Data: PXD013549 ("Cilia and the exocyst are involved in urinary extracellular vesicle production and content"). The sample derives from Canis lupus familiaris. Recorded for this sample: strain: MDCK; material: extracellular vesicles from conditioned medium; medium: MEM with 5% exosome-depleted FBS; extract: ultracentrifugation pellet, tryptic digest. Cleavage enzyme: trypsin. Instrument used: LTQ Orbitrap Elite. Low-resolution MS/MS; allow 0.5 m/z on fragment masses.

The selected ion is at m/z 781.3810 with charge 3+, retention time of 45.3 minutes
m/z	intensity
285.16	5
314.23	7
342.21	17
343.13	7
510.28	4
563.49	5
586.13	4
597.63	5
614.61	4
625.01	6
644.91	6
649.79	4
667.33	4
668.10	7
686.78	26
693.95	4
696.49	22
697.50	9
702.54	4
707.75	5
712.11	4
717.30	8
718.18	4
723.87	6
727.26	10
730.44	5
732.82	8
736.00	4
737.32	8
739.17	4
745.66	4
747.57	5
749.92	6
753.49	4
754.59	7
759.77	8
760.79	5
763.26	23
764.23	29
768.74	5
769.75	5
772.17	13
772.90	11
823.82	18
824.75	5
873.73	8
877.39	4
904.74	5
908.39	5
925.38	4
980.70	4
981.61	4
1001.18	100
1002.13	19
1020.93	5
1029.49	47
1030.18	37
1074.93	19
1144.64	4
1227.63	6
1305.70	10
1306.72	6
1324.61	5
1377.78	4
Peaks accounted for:
* 696.49 = y7+
* 667.33 = y13++
* 1029.49 = y21++
* 686.78 = y21+++
* 285.16 = b2+
* 908.39 = b9+
* 823.82 = b16++
* 732.82 = b22+++
* 1305.70 = b13-H2O+
* 697.50 = y7+ iso1
* 1306.72 = b13-H2O+ iso1
Likeliest peptide: HFPPAAATDTAAD(cam)AHDPARPGAK
Probability correct: 25%
Runners-up: HFPPAAATDTAADAH(cam)DPARPGAK (5%)
Same sequence; the site is what is uncertain.
Observed mass: 2341.121 Da